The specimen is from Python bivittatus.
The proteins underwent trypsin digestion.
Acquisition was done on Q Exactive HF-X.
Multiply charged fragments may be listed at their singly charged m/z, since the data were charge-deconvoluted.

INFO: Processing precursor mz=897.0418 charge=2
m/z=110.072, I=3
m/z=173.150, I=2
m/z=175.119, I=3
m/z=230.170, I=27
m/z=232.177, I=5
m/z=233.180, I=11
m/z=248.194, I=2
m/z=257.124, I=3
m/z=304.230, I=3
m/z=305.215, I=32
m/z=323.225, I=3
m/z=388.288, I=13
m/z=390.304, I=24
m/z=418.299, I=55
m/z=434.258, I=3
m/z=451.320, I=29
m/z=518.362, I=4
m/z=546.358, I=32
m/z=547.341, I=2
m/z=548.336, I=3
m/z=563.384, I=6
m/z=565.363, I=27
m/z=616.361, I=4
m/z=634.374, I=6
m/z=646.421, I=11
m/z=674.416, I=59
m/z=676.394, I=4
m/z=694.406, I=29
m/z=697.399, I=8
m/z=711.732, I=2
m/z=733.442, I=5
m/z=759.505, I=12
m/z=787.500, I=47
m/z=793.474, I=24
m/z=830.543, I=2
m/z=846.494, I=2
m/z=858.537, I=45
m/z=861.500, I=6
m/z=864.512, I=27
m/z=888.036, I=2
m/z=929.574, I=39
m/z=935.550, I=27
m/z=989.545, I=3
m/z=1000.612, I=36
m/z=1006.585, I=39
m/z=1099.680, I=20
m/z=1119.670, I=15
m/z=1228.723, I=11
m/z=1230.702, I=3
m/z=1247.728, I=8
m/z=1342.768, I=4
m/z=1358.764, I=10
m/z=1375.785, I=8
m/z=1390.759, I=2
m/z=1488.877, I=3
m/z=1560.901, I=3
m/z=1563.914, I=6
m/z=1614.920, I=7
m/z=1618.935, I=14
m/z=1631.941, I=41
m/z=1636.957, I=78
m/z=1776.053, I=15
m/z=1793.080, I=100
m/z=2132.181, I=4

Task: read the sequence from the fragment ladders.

The precursor's neutral mass is 1792.069 Da, given m/z 897.0418 and charge 2+.

y series, read from the C-terminus, starting from water plus a proton (19.018):
y1 451.320: +432.302 = K(+304.21)
y2 565.363: +114.043 = N
y3 694.406: +129.043 = E
y4 793.474: +99.068 = V
y5 864.512: +71.038 = A
y6 935.550: +71.038 = A
y7 1006.585: +71.035 = A
y8 1119.670: +113.085 = L/I
y9 1247.728: +128.058 = Q
y10 1375.785: +128.057 = Q
Subtract the last y ion from the whole peptide (MH+): 417.29 = L/I with the terminal +304.21

With a proton (1.007) as the starting point, the b ladder from the N-terminus reads:
b1 418.299: +417.292 = L/I with the terminal +304.21
b2 546.358: +128.059 = Q
b3 674.416: +128.058 = Q
b4 787.500: +113.084 = L/I
b5 858.537: +71.037 = A
b6 929.574: +71.037 = A
b7 1000.612: +71.038 = A
b8 1099.680: +99.068 = V
b9 1228.723: +129.043 = E
b10 1342.768: +114.045 = N
Gap between the last b ion and the whole peptide (MH+, less water): 432.30 = K(+304.21)

The peptide assignment is [+304.2071]-LQQIAAAVENK[+304.2071], for which the calculated mass is 1792.070 Da. Note that the steps do not separate L from I.

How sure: 99%
Ions assigned:
ion	m/z
internal QQ	257.124
tag ion	305.215
a(1)	390.304
b(1)	418.299
y(1)	451.320
a(2)	518.362
b(2)	546.358
y(2)-NH3	548.336
y(2)	565.363
a(3)	646.421
b(3)	674.416
y(3)-H2O	676.394
y(3)	694.406
a(4)	759.505
b(4)	787.500
y(4)	793.474
a(5)	830.543
y(5)-H2O	846.494
b(5)	858.537
y(5)	864.512
precursor-H2O^2	888.036
b(6)	929.574
y(6)	935.550
b(7)	1000.612
y(7)	1006.585
b(8)	1099.680
y(8)	1119.670
b(9)	1228.723
y(9)-NH3	1230.702
y(9)	1247.728
b(10)	1342.768
y(10)-NH3	1358.764
y(10)	1375.785
precursor	1793.080